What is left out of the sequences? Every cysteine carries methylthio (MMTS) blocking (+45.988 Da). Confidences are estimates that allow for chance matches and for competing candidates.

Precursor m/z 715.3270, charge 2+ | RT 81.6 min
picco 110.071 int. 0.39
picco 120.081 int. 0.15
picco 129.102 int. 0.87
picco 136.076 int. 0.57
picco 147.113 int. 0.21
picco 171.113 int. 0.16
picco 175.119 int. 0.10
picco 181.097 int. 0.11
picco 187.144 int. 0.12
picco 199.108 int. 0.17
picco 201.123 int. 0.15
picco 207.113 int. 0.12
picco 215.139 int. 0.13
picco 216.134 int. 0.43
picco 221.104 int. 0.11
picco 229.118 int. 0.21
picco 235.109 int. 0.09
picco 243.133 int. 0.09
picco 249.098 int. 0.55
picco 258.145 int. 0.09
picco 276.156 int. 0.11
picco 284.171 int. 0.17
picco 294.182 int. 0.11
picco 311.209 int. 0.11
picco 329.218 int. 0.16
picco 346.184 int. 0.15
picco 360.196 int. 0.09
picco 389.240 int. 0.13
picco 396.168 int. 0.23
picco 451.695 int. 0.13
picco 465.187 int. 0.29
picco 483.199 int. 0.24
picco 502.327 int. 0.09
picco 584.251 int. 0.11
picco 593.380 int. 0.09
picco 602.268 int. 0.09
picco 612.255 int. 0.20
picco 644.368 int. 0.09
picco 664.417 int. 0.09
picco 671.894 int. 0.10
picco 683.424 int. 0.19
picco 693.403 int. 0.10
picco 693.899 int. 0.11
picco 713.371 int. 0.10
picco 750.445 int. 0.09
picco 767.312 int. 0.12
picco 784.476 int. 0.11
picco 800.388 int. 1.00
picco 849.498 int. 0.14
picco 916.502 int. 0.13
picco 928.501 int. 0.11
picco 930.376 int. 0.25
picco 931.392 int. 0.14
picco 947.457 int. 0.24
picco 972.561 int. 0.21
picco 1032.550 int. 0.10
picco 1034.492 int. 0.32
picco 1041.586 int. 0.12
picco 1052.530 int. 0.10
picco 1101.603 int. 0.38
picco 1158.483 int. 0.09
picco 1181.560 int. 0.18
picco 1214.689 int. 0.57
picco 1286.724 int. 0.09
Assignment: [-17.0265]-QHFSFPLEDGNR (confident, 99%)
Modified residues: cyclisation to pyroglutamate on the N-terminus; Monoisotopic mass: 1428.6422 Da; Precursor error: -1.9 ppm; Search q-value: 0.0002; Source protein: Myb-binding protein 1A (Mybbp1a, O35821); Protein's organism: Rattus norvegicus; Precursor neutral mass: 1428.639 Da; Order not fixed by the main ion series: Q1-H2, P6-D9, G10-N11
Fragment matches: y1 175.119 | y3 346.184 | y7 800.388 | y8 947.457 | y9 1034.492 | y10 1181.560 | b2 249.098 | b3 396.168 | b4 483.199 | b4-H2O 465.187 | b5-H2O 612.255 | a2 221.104 | imm. H 110.071 | imm. F 120.081
Likely co-fragmented peptide: SKLEDEILLLEK, charge 2, m/z 715.41; its peaks: y1 147.113 | b2 216.134 | y2 276.156 | b3 329.218 | y3 389.240 | y4 502.327 | b8 928.501 | y8 972.561 | b9 1041.586 | y9 1101.603 | y10 1214.689

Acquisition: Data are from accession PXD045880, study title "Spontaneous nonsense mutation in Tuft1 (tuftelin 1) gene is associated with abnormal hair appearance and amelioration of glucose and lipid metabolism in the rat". Derived from Rattus norvegicus. Conditions of this sample: strain: BXH6 recombinant inbred; material: liver; genotype: wild type. For digestion, trypsin was used. Precursors were fragmented using HCD; instrument: Orbitrap Exploris 480.